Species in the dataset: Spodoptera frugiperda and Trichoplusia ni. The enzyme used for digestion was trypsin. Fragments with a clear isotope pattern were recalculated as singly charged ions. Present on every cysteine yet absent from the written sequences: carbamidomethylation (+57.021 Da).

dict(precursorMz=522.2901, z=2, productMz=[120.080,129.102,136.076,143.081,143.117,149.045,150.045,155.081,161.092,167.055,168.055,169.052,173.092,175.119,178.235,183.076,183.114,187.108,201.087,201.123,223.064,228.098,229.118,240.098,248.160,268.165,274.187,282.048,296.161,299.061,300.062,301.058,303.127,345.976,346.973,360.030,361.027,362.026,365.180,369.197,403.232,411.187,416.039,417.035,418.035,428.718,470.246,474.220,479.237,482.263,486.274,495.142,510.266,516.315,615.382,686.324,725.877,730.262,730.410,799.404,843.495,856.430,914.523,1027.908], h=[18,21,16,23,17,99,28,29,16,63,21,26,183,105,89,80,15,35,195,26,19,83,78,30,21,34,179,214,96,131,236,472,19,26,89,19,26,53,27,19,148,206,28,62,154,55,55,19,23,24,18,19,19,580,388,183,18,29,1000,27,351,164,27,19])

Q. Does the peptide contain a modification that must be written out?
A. No.

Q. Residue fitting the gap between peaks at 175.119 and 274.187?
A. That is a gap of 99.068, so it matches valine (V) (residue mass 99.068).

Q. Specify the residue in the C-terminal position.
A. Arginine, written R.

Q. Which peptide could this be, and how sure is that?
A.
- EAIDVLEVR, near certain, 99%

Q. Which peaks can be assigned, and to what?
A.
  175.12 y1
  274.19 y2
  403.23 y3
  516.32 y4
  615.38 y5
  730.41 y6
  843.50 y7
  201.09 b2
  183.08 b2-H2O
  296.16 b3-H2O
  411.19 b4-H2O
  173.09 a2
  201.12 int ID-CO
  229.12 int ID

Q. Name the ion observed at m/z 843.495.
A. The signal at m/z 843.495 is annotated y7: the last 7 residues (IDVLEVR), charge 1+.

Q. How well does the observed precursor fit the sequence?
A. A theoretical m/z of 522.2902 puts the error at -0.2 ppm.

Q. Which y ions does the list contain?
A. y1, y2, y3, y4, y5, y6 and y7.